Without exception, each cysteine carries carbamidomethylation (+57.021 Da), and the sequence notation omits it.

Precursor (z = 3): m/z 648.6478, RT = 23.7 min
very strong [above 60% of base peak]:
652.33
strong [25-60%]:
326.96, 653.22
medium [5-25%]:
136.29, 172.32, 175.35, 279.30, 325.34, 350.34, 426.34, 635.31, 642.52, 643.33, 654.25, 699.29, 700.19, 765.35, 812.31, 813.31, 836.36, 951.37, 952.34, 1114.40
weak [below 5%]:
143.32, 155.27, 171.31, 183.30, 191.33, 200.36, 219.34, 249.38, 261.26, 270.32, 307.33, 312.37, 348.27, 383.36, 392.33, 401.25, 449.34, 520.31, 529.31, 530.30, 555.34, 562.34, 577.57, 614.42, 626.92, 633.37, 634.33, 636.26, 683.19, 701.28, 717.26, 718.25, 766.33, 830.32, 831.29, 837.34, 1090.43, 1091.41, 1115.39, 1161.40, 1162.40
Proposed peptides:
- QASMELGLYDAIPENHR (0.99)
Mods: none; Calculated monoisotopic mass: 1942.9207 Da; Bond coverage: 7 of 16; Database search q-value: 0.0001; Source protein: Gag protein (gag, O96739); Position in protein: 187-203; Taxon: Drosophila melanogaster; Measured neutral mass: 1942.922 Da
Peak labels: immonium Y = 136.29, y5++ = 326.96, y3+ = 426.34, y10++ = 614.42, y5+ = 652.33, y5+ isotope = 653.22, y12++ or b7-H2O+ = 699.29, b7+ = 717.26, b7+ isotope = 718.25, y6+ = 765.35, y6+ isotope = 766.33, b8-H2O+ = 812.31, b8-H2O+ isotope = 813.31, b8+ = 830.32, b8+ isotope = 831.29, y7+ = 836.36, y7+ isotope = 837.34, y8+ = 951.37, y8+ isotope = 952.34, y9+ = 1114.40, y9+ isotope = 1115.39

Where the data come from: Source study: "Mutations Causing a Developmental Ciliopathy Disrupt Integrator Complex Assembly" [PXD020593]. Organisms in this study: Drosophila melanogaster and Homo sapiens. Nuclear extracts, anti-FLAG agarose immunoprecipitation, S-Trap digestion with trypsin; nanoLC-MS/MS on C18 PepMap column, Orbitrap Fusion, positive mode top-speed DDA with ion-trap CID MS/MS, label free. Conditions of this sample: strain: S2. Proteolysis was carried out with trypsin. Note that the instrument was Orbitrap Fusion. Fragment m/z values are accurate only to about 0.5.